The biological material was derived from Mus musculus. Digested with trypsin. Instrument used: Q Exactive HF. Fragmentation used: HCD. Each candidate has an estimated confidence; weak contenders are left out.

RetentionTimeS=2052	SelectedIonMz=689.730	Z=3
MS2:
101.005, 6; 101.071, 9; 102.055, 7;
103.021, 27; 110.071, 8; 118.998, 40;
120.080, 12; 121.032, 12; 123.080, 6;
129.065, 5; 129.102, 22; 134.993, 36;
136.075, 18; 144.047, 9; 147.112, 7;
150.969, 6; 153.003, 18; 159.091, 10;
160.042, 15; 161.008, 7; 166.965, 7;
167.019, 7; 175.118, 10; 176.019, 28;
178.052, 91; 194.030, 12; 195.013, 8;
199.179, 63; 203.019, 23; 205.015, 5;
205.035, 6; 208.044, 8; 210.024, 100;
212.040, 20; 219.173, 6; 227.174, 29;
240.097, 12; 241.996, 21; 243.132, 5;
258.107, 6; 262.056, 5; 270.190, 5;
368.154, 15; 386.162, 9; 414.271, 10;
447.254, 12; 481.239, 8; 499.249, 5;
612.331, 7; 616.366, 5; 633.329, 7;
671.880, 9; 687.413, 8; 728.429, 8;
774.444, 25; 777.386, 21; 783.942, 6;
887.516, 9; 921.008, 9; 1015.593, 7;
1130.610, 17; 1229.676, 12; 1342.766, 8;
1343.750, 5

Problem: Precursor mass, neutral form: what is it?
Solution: The calculation (m/z − 1.00728) × 3 returns 2066.168 Da.

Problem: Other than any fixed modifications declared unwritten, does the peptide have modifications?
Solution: None.

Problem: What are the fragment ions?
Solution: y1 (175.12); y5 (616.37); y6 (687.41); y7 (774.44); y8 (887.52); y9 (1015.59); y10 (1130.61); y11 (1229.68); y12 (1342.77); y12^2+ (671.88); y13^2+ (728.43); y16^2+ (921.01); b2 (227.17); b5 (612.33); y14-NH3^2+ (783.94); a2 (199.18); int(EQQ-H2O) (368.15); int(EQQ) (386.16); int(IEQQ) (499.25); Imm-Q (101.07); Imm-E (102.06)

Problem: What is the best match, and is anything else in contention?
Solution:
#1 IIEQQLLVDQLSAELAKR, confident, 99%

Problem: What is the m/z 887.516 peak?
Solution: The peak at m/z 887.516 is the ion y8, which here means the last 8 residues (LSAELAKR), charge 1+.

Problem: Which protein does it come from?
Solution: Kinesin-like protein KIF27 (Kif27, Q7M6Z4), residues 538 to 555.

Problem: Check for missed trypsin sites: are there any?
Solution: 1 found, after K17.

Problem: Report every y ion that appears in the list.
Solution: y1, y5, y6, y7, y8, y9, y10, y11, y12, y13 and y16.